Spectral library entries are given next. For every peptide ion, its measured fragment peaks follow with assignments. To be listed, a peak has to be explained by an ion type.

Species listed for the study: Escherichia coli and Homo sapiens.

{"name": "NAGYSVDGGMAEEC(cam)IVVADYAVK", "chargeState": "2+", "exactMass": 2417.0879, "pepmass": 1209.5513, "productMz": [136.08,169.06,186.09,243.11,246.18,308.12,317.22,378.17,406.17,480.28,595.31,666.34,765.41,864.48,1395.68,1466.71,1826.81], "y": [32,17,86,71,21,26,22,23,25,35,40,100,90,66,35,51,32], "ion": ["immonium Y","b2-NH3","b2","b3","y2","int GYS","y3","a4","b4","y4","y5","y6","y7","y8","y12","y13","y17"]}
How sure: almost certain, 99%